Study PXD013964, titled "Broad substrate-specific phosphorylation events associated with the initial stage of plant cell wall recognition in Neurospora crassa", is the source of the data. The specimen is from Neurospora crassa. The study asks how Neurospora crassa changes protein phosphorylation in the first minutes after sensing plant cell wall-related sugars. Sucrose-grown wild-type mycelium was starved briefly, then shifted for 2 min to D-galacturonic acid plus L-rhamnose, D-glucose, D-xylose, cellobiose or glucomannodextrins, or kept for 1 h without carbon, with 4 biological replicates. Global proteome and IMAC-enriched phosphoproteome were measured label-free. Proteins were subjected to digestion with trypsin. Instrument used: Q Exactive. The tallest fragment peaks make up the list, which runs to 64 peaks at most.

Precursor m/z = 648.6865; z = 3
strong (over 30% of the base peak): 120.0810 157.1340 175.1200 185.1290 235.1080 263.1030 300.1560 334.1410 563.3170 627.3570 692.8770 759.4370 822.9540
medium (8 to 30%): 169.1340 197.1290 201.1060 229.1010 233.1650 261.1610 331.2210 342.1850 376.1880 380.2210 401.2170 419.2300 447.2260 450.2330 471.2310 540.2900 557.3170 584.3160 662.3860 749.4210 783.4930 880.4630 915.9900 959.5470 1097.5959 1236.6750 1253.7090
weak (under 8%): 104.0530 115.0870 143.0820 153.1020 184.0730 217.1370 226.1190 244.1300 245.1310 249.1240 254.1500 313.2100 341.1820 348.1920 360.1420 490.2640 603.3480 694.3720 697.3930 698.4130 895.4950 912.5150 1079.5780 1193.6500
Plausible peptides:
1. IADFLMPMLELIPERR, near certain
Mods: none | Theoretical neutral mass: 1943.0373 Da | Share of listed intensity explained: 71% | Precursor neutral mass: 1943.038 Da | Residues whose order the peaks leave open: P7-E10, P13-E14
Explained peaks: imm. M (104.0530), imm. F (120.0810), a2 (157.1340), y1 (175.1200), b2 (185.1290), int(MP-28) (201.1060), int(LM-28) (217.1370), int(MP) (229.1010), int(FL-28) (233.1650), int(DF-28) (235.1080), int(LM) (245.1310), int(FL) (261.1610), int(DF) (263.1030), b3 (300.1560), y2-18 (313.2100), y2 (331.2210), int(ADF) (334.1410), int(LMP) (342.1850), int(MPM) (360.1420), int(DFL) (376.1880), a4 (419.2300), b4 (447.2260), int(PMLE) (471.2310), y4-17 (540.2900), y4 (557.3170), int(PMLEL) (584.3160), y10^2 (627.3570), y11^2 (692.8770), int(PMLELI) (697.3930), y12^2 (749.4210), y6 (783.4930), y13^2 (822.9540), y14^2 (880.4630), y7-17 (895.4950), y15^2 (915.9900), y10-17 (1236.6750), y10 (1253.7090)